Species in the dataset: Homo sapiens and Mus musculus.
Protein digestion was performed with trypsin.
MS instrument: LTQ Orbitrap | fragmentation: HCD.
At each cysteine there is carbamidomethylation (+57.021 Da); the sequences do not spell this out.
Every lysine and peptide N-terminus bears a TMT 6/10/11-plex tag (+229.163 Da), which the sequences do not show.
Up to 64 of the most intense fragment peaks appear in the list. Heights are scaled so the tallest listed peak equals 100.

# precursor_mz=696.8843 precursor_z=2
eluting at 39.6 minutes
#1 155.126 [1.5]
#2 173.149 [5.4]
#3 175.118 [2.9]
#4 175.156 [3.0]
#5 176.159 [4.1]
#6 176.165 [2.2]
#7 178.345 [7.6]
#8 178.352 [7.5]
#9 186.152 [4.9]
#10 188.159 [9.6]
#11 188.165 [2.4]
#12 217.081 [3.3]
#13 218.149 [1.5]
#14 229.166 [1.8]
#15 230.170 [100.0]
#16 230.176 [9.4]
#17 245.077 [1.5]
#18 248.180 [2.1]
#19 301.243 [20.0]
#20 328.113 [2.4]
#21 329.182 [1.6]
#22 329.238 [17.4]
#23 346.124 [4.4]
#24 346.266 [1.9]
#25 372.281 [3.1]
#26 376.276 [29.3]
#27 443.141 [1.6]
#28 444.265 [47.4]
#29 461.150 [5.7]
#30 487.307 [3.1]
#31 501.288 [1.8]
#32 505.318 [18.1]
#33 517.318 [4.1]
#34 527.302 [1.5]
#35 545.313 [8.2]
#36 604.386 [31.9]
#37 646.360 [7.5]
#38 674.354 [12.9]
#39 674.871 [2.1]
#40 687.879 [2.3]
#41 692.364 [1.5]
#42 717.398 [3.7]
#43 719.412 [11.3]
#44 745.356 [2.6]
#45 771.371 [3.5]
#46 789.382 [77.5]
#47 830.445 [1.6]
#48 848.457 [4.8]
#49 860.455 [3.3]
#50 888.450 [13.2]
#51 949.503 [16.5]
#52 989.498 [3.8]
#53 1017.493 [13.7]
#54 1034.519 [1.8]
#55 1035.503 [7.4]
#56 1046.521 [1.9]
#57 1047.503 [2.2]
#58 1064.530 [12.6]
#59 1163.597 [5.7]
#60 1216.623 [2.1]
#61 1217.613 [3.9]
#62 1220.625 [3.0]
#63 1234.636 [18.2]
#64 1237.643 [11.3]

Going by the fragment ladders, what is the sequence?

The precursor appears at m/z 696.8843 with charge 2+; its neutral mass is 1391.754 Da.

With water plus a proton (19.018) as the starting point, the y ladder from the C-terminus reads:
y1 376.276: +357.258 = K(+229.16)
y2 505.318: +129.042 = E
y3 604.386: +99.068 = V
y4 719.412: +115.026 = D
y5 848.457: +129.045 = E
y6 949.503: +101.046 = T
y7 1064.530: +115.027 = D
Subtracting the last y ion from MH+: 328.23 = V with the terminal +229.16

b-ion series, N-terminus onward, starting at 1.007 (a proton):
b1 329.238: +328.231 = V with the terminal +229.16
b2 444.265: +115.027 = D
b3 545.313: +101.048 = T
b4 674.354: +129.041 = E
b5 789.382: +115.028 = D
b6 888.450: +99.068 = V
b7 1017.493: +129.043 = E
Gap between the last b ion and the whole peptide (MH+, less water): 357.26 = K(+229.16)

The assignment is VDTEDVEK, and calculation gives its mass as 1391.755 Da.

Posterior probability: 99%
Peak annotations: internal DT (217.08); tag ion (230.17); internal ED (245.08); a1 (301.24); internal DTE-18 (328.11); b1 (329.24); internal DTE (346.12); y1 (376.28); b2 (444.27); internal DTED (461.15); y2-18 (487.31); y2 (505.32); a3 (517.32); b3-18 (527.30); b3 (545.31); y3 (604.39); a4 (646.36); b4 (674.35); prec-18^2 (687.88); y4 (719.41); b5-18 (771.37); b5 (789.38); y5-18 (830.45); y5 (848.46); a6 (860.46); b6 (888.45); y6 (949.50); a7 (989.50); b7 (1017.49); y7-18 (1046.52); y7-17 (1047.50); y7 (1064.53)